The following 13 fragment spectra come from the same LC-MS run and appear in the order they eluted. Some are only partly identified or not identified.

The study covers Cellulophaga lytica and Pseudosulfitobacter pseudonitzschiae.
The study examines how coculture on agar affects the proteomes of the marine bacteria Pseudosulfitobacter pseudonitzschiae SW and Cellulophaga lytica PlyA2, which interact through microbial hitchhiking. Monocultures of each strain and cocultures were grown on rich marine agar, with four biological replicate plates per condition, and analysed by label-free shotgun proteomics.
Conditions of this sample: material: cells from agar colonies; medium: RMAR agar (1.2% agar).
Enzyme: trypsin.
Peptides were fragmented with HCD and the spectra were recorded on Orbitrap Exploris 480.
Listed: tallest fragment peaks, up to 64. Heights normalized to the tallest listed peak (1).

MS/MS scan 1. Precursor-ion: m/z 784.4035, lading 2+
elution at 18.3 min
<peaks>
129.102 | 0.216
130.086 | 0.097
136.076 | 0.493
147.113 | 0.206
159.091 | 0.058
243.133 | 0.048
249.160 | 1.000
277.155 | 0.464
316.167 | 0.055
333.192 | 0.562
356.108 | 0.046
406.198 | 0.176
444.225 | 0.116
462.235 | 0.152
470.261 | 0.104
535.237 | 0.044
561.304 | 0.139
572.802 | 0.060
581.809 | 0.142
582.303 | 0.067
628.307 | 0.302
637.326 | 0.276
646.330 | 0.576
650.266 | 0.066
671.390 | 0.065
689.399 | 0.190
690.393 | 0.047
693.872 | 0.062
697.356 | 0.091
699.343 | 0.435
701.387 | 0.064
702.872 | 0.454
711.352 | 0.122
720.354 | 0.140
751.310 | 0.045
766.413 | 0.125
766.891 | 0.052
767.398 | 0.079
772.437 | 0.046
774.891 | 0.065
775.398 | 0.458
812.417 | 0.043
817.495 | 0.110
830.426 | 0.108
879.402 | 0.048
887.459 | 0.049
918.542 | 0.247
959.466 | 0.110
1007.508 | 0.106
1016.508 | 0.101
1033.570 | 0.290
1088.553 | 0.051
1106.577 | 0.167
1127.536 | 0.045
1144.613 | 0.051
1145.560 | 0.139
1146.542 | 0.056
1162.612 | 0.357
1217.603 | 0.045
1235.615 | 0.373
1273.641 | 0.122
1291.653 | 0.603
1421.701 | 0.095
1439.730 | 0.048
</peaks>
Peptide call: YLEEDTKKVEWK - 0.99
Chemical formula: C72H110N16O23; Precursor mass error: -0.3 ppm; Intensity explained: 79%; Protein: Cytochrome c class I (Celly_2052, F0RE99); Location: 77-88; Precursor neutral mass: 1566.792 Da; Residues the ladder does not order: none
Explained peaks:
147.113,y1+
333.192,y2+
462.235,y3+
561.304,y4+
689.399,y5+
817.495,y6+
918.542,y7+
1033.570,y8+
1162.612,y9+
581.809,y9++
1291.653,y10+
646.330,y10++
702.872,y11++
277.155,b2+
406.198,b3+
535.237,b4+
650.266,b5+
751.310,b6+
879.402,b7+
1007.508,b8+
1106.577,b9+
1235.615,b10+
1421.701,b11+
711.352,b11++
129.102,y1-H2O+
130.086,y1-NH3+
316.167,y2-NH3+
444.225,y3-H2O+
671.390,y5-H2O+
572.802,y9-H2O++
1273.641,y10-H2O+
637.326,y10-H2O++
693.872,y11-H2O++
1088.553,b9-H2O+
1217.603,b10-H2O+
249.160,a2+
775.398,p-H2O++
243.133,int LE
136.076,Imm-Y
159.091,Imm-W

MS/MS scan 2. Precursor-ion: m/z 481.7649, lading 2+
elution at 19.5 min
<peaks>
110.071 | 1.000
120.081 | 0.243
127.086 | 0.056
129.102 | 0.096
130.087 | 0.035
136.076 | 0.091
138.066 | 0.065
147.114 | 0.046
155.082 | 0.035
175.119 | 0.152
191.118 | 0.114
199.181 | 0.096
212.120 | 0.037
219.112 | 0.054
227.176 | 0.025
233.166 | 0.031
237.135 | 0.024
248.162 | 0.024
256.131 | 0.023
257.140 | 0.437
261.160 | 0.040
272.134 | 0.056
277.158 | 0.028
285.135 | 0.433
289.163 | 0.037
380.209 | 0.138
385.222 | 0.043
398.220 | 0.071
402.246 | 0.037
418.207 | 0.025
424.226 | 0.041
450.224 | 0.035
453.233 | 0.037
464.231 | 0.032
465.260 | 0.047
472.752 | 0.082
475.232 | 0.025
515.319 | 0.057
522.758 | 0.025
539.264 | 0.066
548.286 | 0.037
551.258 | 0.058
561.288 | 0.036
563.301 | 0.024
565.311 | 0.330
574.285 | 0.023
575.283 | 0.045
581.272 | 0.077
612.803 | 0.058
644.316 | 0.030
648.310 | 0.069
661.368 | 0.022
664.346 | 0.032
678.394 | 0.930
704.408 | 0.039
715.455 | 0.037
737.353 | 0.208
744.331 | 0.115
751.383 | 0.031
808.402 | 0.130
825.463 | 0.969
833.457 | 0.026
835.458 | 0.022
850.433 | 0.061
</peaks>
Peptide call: HFIYINR - 0.99
Chemical formula: C46H67N13O10; Precursor mass error: +1.9 ppm; Intensity explained: 70%; Protein: ABC-1 domain-containing protein (Celly_3162, F0RE24); Location: 405-411; Precursor neutral mass: 961.515 Da; Residues the ladder does not order: none
Explained peaks:
175.119,y1+
289.163,y2+
402.246,y3+
565.311,y4+
678.394,y5+
825.463,y6+
285.135,b2+
398.220,b3+
561.288,b4+
272.134,y2-NH3+
385.222,y3-NH3+
548.286,y4-NH3+
661.368,y5-NH3+
380.209,b3-H2O+
257.140,a2+
233.166,int FI-CO
261.160,int FI
277.158,int IY
424.226,int FIY
110.071,Imm-H
120.081,Imm-F
136.076,Imm-Y

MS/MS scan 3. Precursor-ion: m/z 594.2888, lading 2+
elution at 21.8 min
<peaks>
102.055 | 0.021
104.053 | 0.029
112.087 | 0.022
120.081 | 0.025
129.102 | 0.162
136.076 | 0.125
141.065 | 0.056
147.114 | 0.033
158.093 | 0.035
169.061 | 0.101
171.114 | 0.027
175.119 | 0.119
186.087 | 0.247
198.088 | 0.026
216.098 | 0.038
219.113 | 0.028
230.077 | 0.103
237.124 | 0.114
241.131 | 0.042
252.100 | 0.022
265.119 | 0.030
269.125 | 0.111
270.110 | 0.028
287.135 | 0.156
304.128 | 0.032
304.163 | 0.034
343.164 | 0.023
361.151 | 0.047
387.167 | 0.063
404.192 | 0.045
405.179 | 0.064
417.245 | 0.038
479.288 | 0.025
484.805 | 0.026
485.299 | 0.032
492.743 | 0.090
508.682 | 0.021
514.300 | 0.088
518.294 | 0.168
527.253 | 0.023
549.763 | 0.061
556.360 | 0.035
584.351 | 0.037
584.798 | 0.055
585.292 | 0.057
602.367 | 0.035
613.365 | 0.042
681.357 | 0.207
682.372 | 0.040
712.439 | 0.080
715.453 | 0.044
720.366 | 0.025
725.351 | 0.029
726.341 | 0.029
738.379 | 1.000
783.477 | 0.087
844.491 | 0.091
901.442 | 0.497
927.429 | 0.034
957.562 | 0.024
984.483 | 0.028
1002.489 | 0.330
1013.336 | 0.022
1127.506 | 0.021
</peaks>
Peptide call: ANTYGYTLER - 0.99
Chemical formula: C52H78N14O18; Precursor mass error: +1.0 ppm; Intensity explained: 67%; Protein: Fibronectin type III domain protein (Celly_3098, F0RDH3); Location: 56-65; Precursor neutral mass: 1186.563 Da; Residues the ladder does not order: A1-N2
Explained peaks:
175.119,y1+
304.163,y2+
417.245,y3+
518.294,y4+
681.357,y5+
738.379,y6+
901.442,y7+
1002.489,y8+
186.087,b2+
287.135,b3+
720.366,y6-H2O+
984.483,y8-H2O+
492.743,y8-H2O++
549.763,y9-H2O++
169.061,b2-NH3+
269.125,b3-H2O+
270.110,b3-NH3+
158.093,a2+
198.088,int NT-H2O
216.098,int NT
237.124,int TY-CO
265.119,int TY
102.055,Imm-E
112.087,Imm-R-NH3
136.076,Imm-Y

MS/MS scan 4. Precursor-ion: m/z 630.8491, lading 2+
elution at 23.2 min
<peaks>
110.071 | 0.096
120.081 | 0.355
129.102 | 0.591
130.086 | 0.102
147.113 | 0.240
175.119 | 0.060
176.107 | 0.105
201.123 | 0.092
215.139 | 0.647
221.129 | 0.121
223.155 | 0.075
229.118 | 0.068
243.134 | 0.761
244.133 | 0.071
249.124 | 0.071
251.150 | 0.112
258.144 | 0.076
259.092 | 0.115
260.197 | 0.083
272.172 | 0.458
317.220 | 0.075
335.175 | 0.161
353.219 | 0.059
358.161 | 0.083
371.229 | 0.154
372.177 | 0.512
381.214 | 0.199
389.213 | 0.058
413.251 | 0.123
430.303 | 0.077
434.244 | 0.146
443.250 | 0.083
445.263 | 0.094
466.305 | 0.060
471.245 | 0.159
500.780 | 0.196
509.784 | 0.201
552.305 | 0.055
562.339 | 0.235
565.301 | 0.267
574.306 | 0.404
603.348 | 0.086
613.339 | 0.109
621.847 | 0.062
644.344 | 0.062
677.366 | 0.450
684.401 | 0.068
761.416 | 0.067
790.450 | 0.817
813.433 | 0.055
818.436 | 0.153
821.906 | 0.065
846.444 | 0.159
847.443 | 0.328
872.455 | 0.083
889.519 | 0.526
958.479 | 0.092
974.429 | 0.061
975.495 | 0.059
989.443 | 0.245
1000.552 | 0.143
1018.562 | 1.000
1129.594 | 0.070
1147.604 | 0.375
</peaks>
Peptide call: IEEVLDKVGMK - 0.99
Chemical formula: C55H97N13O18S; Precursor mass error: +3.3 ppm; Intensity explained: 67%; Protein: Cell division ATP-binding protein FtsE (Celly_2285, F0RGB4); Location: 122-132; Precursor neutral mass: 1259.684 Da; Residues the ladder does not order: G9-M10
Explained peaks:
147.113,y1+
335.175,y3+
434.244,y4+
562.339,y5+
677.366,y6+
790.450,y7+
889.519,y8+
445.263,y8++
1018.562,y9+
509.784,y9++
1147.604,y10+
574.306,y10++
243.134,b2+
372.177,b3+
471.245,b4+
129.102,y1-H2O+
130.086,y1-NH3+
1000.552,y9-H2O+
500.780,y9-H2O++
1129.594,y10-H2O+
565.301,y10-H2O++
215.139,a2+
443.250,a4+
621.847,p-H2O++
201.123,int EV-CO
229.118,int EV
259.092,int EE
358.161,int EEV
Apparently also in the isolation window: FTVEGHTDSVGSATLNQK (3+, m/z 630.98): b2+ 249.124, y3+ 389.213, y5+ 603.348, y7+ 761.416, y8+ 818.436, b9+ 974.429

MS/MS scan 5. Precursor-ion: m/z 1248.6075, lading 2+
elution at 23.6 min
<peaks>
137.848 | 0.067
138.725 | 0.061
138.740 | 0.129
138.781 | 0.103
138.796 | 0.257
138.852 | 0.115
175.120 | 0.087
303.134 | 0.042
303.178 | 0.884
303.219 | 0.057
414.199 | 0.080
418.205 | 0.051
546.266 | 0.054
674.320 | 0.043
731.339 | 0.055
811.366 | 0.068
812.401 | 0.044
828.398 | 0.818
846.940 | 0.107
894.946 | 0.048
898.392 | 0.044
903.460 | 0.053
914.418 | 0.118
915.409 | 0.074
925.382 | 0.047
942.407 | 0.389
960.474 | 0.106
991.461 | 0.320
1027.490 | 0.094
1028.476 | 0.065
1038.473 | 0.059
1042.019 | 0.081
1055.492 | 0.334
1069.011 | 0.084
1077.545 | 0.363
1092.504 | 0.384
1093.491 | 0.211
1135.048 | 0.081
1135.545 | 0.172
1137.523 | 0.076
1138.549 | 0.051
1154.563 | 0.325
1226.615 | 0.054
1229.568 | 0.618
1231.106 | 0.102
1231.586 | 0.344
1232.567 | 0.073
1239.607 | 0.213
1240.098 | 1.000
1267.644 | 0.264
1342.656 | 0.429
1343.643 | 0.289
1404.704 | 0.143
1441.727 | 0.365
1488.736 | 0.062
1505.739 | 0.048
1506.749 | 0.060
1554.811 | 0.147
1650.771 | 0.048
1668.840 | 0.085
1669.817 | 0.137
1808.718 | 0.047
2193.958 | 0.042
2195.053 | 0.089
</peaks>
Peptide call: NLDAYNNHIVLHTYPGQQDQR - 0.99
Chemical formula: C108H162N34O35; Precursor mass error: +2.5 ppm; Intensity explained: 77%; Protein: Carbohydrate binding family 6 (Celly_3114, F0RDX6); Location: 413-433; Precursor neutral mass: 2495.200 Da; Residues the ladder does not order: N1-L2, N7-H8
Explained peaks:
175.120,y1+
303.178,y2+
418.205,y3+
546.266,y4+
674.320,y5+
731.339,y6+
828.398,y7+
991.461,y8+
1092.504,y9+
1229.568,y10+
1342.656,y11+
1441.727,y12+
1554.811,y13+
903.460,y15++
960.474,y16++
1042.019,y17++
1077.545,y18++
1135.048,y19++
414.199,b4+
942.407,b8+
1055.492,b9+
1154.563,b10+
1267.644,b11+
1404.704,b12+
1505.739,b13+
1668.840,b14+
811.366,y7-NH3+
894.946,y15-NH3++
1069.011,y18-NH3++
925.382,b8-NH3+
1038.473,b9-NH3+
1137.523,b10-NH3+
1488.736,b13-NH3+
914.418,a8+
1027.490,a9+
1239.607,p-H2O++
1240.098,p-NH3++
1135.545,y19++ 13C
1506.749,b13+ 13C

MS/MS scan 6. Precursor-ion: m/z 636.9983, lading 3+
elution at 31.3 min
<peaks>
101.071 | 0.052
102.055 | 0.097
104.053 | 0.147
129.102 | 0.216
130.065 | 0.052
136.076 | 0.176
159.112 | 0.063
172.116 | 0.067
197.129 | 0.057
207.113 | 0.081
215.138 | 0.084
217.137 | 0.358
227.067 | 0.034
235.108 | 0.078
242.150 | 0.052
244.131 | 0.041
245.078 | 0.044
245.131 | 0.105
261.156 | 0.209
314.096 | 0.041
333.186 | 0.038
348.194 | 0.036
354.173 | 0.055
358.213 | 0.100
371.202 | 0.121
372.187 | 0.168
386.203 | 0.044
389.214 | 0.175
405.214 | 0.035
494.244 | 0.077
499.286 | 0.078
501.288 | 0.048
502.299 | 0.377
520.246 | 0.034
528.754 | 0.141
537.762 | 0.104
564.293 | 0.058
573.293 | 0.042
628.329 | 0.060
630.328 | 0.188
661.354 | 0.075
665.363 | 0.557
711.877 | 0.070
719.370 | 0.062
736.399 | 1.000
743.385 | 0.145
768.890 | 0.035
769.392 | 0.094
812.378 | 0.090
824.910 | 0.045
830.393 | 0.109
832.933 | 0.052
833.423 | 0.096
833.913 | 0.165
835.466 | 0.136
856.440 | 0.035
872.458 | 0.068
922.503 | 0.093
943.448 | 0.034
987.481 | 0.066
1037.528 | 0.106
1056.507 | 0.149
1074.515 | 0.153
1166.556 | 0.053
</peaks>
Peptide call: MIKQEIEDSVAYLQNK - 0.99
Chemical formula: C83H137N21O28S; Precursor mass error: +3.6 ppm; Intensity explained: 78%; Protein: Purine nucleoside phosphorylase (Celly_0806, F0RCG1); Location: 1-16; Precursor neutral mass: 1907.973 Da; Residues the ladder does not order: M1-I2, N15-K16
Explained peaks:
261.156,y2+
389.214,y3+
502.299,y4+
665.363,y5+
333.186,y5++
736.399,y6+
835.466,y7+
922.503,y8+
1037.528,y9+
1166.556,y10+
768.890,y13++
832.933,y14++
245.131,b2+
501.288,b4+
630.328,b5+
872.458,b7+
987.481,b8+
494.244,b8++
1074.515,b9+
537.762,b9++
824.910,b14++
129.102,y1-H2O+
244.131,y2-NH3+
371.202,y3-H2O+
372.187,y3-NH3+
719.370,y6-NH3+
1056.507,b9-H2O+
528.754,b9-H2O++
217.137,a2+
207.113,int AY-CO
227.067,int ED-H2O
235.108,int AY
242.150,int LQ
245.078,int ED
348.194,int AYL
386.203,int KQE
405.214,int YLQ
499.286,int IKQE
101.071,Imm-Q
102.055,Imm-E
104.053,Imm-M
136.076,Imm-Y

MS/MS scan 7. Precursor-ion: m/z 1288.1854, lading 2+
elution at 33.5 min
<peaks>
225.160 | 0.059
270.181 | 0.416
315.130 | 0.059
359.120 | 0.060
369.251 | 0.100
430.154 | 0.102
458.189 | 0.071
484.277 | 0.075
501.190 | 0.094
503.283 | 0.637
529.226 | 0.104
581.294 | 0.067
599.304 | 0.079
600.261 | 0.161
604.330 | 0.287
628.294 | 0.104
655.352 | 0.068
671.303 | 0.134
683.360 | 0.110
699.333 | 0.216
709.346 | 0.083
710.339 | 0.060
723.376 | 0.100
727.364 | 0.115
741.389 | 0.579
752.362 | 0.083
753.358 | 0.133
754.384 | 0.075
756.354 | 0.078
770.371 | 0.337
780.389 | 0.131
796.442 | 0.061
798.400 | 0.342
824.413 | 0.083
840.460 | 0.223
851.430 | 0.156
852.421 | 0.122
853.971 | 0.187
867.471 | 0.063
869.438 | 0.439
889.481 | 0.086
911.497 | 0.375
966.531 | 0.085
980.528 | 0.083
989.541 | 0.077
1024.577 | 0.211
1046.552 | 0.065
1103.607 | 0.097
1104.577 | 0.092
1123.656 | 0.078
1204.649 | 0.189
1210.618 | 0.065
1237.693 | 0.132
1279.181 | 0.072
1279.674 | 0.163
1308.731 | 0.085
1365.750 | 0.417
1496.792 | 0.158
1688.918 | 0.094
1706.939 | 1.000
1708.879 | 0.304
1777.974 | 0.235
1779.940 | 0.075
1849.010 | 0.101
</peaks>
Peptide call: GLVVDDQAAPLMGANVIAVHTPTGTK - 0.99
Chemical formula: C112H187N31O36S; Precursor mass error: +3.4 ppm; Intensity explained: 73%; Protein: TonB-dependent receptor plug (Celly_0308, F0RHN4); Location: 29-54; Precursor neutral mass: 2574.356 Da; Residues the ladder does not order: G1-V3, P10-L11, P22-K26
Explained peaks:
503.283,y5+
604.330,y6+
741.389,y7+
840.460,y8+
911.497,y9+
1024.577,y10+
1123.656,y11+
1237.693,y12+
1308.731,y13+
1365.750,y14+
1496.792,y15+
1706.939,y17+
853.971,y17++
1777.974,y18+
889.481,y18++
1849.010,y19+
1046.552,y21++
270.181,b3+
369.251,b4+
484.277,b5+
599.304,b6+
727.364,b7+
798.400,b8+
869.438,b9+
1210.618,b12+
723.376,y7-H2O+
796.442,y16-H2O++
1688.918,y17-H2O+
980.528,y20-NH3++
581.294,b6-H2O+
709.346,b7-H2O+
710.339,b7-NH3+
780.389,b8-H2O+
851.430,b9-H2O+
852.421,b9-NH3+
1279.181,p-H2O++
1279.674,p-NH3++
315.130,int DQA
359.120,int DDQ
458.189,int VDDQ

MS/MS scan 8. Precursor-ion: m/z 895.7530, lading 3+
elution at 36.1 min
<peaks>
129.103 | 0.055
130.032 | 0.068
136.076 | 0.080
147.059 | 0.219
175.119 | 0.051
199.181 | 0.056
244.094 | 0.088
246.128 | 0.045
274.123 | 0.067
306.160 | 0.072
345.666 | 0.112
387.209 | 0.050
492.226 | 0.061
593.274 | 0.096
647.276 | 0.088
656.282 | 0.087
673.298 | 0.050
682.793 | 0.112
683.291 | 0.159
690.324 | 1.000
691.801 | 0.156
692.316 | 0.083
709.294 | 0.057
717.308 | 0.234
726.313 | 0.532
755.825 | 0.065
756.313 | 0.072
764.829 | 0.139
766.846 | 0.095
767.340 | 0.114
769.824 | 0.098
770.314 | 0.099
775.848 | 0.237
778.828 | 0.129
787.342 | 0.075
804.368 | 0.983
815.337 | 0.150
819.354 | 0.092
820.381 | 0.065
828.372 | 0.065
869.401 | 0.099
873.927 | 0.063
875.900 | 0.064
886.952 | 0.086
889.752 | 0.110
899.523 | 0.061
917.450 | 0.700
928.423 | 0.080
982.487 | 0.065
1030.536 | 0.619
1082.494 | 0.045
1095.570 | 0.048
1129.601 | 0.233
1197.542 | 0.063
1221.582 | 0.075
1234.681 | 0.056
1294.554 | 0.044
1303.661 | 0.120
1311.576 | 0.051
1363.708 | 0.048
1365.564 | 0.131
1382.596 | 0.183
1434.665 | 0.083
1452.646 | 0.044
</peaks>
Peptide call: QDGSYIRFDDNAC[+71.0371]VLLNPTGEMR - 0.90
Protein: Large ribosomal subunit protein uL14 (rplN, F0RF02); Location: 72-94; Precursor neutral mass: 2684.237 Da
Explained peaks:
175.119,y1+
306.160,y2+
492.226,y4+
593.274,y5+
690.324,y6+
345.666,y6++
804.368,y7+
917.450,y8+
1030.536,y9+
1129.601,y10+
1303.661,y11+
1221.582,y21++
244.094,b2+
1082.494,b9+
1311.576,b11+
656.282,b11++
1382.596,b12+
691.801,b12++
778.828,b13++
673.298,y6-NH3+
787.342,y7-NH3+
647.276,b6-NH3+
1365.564,b12-NH3+
682.793,b12-H2O++
683.291,b12-NH3++
769.824,b13-H2O++
770.314,b13-NH3++
819.354,b14-H2O++
875.900,b15-H2O++
889.752,p-H2O+++
246.128,int C[+71.0371]V-CO
274.123,int C[+71.0371]V
387.209,int C[+71.0371]VL
136.076,Imm-Y

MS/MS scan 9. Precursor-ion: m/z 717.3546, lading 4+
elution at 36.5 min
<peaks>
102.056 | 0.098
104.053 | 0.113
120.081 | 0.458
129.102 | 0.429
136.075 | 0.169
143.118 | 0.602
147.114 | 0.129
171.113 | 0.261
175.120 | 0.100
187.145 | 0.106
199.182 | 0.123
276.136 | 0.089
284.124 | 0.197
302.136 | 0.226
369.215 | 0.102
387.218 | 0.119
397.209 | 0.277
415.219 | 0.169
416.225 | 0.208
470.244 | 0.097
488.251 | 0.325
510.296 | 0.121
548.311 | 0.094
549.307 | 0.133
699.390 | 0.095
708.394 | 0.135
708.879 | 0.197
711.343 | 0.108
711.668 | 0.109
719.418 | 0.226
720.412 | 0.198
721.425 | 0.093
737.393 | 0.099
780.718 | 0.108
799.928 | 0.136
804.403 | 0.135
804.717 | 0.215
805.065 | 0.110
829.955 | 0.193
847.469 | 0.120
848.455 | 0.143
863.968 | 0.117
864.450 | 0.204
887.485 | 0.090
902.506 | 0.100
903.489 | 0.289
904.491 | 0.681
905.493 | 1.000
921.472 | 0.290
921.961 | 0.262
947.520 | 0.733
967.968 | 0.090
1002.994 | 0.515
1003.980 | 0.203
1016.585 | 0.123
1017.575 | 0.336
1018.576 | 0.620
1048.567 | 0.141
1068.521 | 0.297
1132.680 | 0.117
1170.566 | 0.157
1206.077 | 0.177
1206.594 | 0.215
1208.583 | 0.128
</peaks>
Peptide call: GLEGVAGFMYDQSNEERDHMLKLVK - 0.90
Chemical formula: C124H196N34O40S2; Precursor mass error: +3.6 ppm; Intensity explained: 31%; Protein: Ferritin (Celly_1731, F0RBD3); Location: 35-59; Precursor neutral mass: 2865.389 Da; Residues the ladder does not order: G1-L2, E3-V5, G7-F8, S13-N14, E15-V24
Explained peaks:
147.114,y1+
699.390,y11++
799.928,y13++
863.968,y14++
921.472,y15++
1002.994,y16++
1068.521,y17++
1170.566,y19++
780.718,y19+++
1206.077,y20++
804.403,y20+++
171.113,b2+
129.102,y1-H2O+
143.118,a2+
276.136,int AGF
102.056,Imm-E
104.053,Imm-M
120.081,Imm-F
136.075,Imm-Y

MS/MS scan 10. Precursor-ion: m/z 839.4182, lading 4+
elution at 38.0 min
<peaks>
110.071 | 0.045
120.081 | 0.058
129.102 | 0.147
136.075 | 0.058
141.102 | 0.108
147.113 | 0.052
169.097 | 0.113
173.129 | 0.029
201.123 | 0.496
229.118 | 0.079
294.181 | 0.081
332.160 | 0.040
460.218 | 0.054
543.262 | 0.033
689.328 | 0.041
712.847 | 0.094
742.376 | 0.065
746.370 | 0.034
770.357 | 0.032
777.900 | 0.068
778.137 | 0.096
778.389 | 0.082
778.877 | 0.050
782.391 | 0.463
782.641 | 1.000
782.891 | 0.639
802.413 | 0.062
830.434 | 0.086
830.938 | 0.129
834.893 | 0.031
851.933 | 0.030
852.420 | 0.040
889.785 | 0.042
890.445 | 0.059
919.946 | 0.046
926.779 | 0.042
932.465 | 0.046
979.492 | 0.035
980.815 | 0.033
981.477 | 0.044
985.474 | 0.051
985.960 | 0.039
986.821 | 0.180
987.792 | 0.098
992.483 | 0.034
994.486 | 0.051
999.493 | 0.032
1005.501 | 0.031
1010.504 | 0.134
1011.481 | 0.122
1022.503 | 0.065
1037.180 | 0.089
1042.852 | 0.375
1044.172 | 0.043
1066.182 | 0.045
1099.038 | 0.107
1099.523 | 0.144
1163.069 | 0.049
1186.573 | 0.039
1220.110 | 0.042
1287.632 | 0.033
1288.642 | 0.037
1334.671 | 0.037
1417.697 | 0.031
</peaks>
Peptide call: DIPAYQTQLKGGLMWLDHTSNKDYGVEFK - 0.99
Chemical formula: C152H228N38O46S; Precursor mass error: +1.4 ppm; Intensity explained: 67%; Protein: Tat (Twin-arginine translocation) pathway signal sequence domain protein (Celly_2589, F0RIR2); Location: 104-132; Precursor neutral mass: 3353.644 Da; Residues the ladder does not order: D1-I2, T7-L9, K10-M14, S20-D23, Y24-E27
Explained peaks:
147.113,y1+
294.181,y2+
742.376,y6+
1186.573,y10+
1287.632,y11+
712.847,y12++
770.357,y13++
919.946,y15++
1163.069,y20++
889.785,y23+++
932.465,y24+++
986.821,y25+++
1010.504,y26+++
1042.852,y27+++
782.391,y27++++
229.118,b2+
851.933,b15++
129.102,y1-H2O+
201.123,a2+
332.160,int PAY
460.218,int PAYQ
689.328,int PAYQTQ
110.071,Imm-H
120.081,Imm-F
136.075,Imm-Y
782.641,y27++++ 13C
782.891,y27++++ 13C2
1288.642,y11+ 13C

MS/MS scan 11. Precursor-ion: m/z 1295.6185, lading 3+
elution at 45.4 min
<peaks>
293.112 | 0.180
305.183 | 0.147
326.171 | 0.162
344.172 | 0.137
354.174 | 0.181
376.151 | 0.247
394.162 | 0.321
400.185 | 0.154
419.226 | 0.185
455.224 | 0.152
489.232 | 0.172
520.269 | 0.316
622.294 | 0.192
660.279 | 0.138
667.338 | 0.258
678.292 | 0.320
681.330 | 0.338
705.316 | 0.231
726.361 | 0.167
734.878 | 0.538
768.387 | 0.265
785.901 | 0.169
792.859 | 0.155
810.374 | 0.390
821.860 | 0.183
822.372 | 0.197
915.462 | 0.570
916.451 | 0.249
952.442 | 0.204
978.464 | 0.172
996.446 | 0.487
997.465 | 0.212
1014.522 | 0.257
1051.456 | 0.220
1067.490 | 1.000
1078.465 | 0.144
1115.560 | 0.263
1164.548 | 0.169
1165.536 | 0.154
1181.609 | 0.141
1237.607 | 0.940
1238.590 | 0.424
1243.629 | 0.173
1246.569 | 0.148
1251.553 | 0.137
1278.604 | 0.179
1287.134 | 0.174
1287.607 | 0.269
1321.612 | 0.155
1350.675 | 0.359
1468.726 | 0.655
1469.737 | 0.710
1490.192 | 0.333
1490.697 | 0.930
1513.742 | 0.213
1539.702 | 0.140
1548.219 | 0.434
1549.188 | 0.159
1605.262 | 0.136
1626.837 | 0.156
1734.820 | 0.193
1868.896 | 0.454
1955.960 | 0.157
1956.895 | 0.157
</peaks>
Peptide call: DLPVM[+15.9949]TFDRTEFDFGTIEQGTPQQTVFTFTNTGK - 0.90
Chemical formula: C173H258N42O58S; Precursor mass error: +2.2 ppm; Intensity explained: 30%; Protein: DUF1573 domain-containing protein (Celly_0128, F0RG03); Location: 45-78; Precursor neutral mass: 3883.834 Da; Residues the ladder does not order: D1-P3, V4-E11, F12-Q19, G20-T21, P22-Q23, T32-K34
Explained peaks:
305.183,y3+
419.226,y4+
520.269,y5+
667.338,y6+
768.387,y7+
915.462,y8+
1014.522,y9+
1115.560,y10+
1243.629,y11+
1468.726,y13+
734.878,y13++
1626.837,y15+
326.171,b3+
1321.612,b11+
726.361,y13-NH3++
354.174,int PQQ
455.224,int TPQQ
1469.737,y13+ 13C

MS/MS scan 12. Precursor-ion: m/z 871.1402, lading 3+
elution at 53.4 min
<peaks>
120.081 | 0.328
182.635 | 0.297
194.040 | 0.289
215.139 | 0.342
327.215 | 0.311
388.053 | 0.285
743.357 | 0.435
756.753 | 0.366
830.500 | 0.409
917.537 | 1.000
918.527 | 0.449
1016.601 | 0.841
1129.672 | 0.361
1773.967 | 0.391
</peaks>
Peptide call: ASKNPNMPTGEIEILVSELTILNK - 0.60
Precursor neutral mass: 2610.399 Da
Explained peaks:
830.500,y7+
917.537,y8+
1016.601,y9+
1129.672,y10+
743.357,b7+
215.139,int LT

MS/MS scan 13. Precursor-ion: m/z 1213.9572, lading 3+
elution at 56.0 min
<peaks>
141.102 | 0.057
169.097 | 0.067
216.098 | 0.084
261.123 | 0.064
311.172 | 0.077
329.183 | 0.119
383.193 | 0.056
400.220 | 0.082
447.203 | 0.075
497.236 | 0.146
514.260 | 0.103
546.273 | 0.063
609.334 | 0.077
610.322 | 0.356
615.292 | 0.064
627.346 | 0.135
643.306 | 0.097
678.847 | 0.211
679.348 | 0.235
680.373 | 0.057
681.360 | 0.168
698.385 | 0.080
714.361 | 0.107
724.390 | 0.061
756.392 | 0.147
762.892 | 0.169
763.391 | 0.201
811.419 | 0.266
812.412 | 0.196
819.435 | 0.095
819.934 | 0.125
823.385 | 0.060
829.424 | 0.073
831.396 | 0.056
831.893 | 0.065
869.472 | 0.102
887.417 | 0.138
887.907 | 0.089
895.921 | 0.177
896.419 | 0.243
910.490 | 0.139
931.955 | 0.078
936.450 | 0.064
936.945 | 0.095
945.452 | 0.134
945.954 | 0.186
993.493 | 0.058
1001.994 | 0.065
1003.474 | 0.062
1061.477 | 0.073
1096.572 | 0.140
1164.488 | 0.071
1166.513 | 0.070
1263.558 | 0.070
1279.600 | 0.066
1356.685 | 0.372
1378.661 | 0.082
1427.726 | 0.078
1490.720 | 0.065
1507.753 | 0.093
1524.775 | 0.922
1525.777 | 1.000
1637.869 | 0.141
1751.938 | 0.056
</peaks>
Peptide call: QSLANIAMC[+71.0371]MLNKGDEVILPAPYWVSYSDIVK - 0.90
Protein: Aminotransferase (Celly_0638, F0RB71); Location: 103-134; Precursor neutral mass: 3638.850 Da
Explained peaks:
724.390,y6+
811.419,y7+
910.490,y8+
1096.572,y9+
1356.685,y11+
678.847,y11++
1427.726,y12+
714.361,y12++
1524.775,y13+
762.892,y13++
1637.869,y14+
819.435,y14++
216.098,b2+
329.183,b3+
400.220,b4+
514.260,b5+
627.346,b6+
698.385,b7+
829.424,b8+
1003.474,b9+
831.396,b15++
895.921,b16++
945.452,b17++
1001.994,b18++
1507.753,y13-NH3+
311.172,b3-H2O+
383.193,b4-NH3+
497.236,b5-NH3+
609.334,b6-H2O+
610.322,b6-NH3+
680.373,b7-H2O+
681.360,b7-NH3+
936.450,b17-H2O++
936.945,b17-NH3++
141.102,int PA-CO
169.097,int PA
261.123,int PY
447.203,int PYW
546.273,int PYWV
615.292,int PAPYW
679.348,y11++ 13C
763.391,y13++ 13C
819.934,y14++ 13C
831.893,b15++ 13C
896.419,b16++ 13C
945.954,b17++ 13C
1525.777,y13+ 13C